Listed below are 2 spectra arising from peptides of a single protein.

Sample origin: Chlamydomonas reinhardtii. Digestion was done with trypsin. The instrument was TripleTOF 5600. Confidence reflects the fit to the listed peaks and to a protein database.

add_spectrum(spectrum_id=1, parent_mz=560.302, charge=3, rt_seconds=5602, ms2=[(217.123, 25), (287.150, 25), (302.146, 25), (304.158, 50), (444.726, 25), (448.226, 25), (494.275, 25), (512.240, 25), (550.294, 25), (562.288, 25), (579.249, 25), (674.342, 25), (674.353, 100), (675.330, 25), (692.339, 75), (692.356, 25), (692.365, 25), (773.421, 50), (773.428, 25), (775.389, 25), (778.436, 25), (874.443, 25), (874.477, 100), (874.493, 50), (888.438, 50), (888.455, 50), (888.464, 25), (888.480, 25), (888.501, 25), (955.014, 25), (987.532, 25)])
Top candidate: PFGYNLLTVLGAEER
Match confidence: confident
What each peak is: [(304.158, "y2"), (674.342, "y6"), (773.421, "y7"), (874.477, "y8"), (987.532, "y9"), (494.275, "y9^2"), (302.146, "b3"), (579.249, "b5"), (692.339, "b6"), (888.464, "b8-H2O")]

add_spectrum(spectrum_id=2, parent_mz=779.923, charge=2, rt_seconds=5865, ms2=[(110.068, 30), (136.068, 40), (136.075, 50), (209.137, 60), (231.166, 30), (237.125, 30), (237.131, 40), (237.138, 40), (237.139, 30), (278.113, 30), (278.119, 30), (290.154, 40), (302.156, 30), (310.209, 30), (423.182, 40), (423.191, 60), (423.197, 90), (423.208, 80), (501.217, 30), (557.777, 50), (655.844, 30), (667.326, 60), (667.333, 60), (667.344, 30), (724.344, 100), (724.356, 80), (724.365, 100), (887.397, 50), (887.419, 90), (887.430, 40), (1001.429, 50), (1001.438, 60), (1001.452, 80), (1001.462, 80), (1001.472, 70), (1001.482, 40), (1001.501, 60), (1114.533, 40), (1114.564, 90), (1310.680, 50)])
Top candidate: HVADPFGYNLLTVL
Match confidence: confident
What each peak is: [(231.166, "y2"), (237.138, "b2"), (423.197, "b4"), (667.326, "b6"), (724.344, "b7"), (887.397, "b8"), (1001.452, "b9"), (1114.533, "b10"), (557.777, "b10^2"), (209.137, "a2"), (136.075, "imm. Y")]

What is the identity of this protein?
Chlorophyll a-b binding protein, chloroplastic (lhcb5, Q9FEK6).

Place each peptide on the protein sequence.
HVADPFGYNLLTVL (267-280), PFGYNLLTVLGAEER (271-285).

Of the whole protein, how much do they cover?
Residue count: 19 covered of 289 total (7%).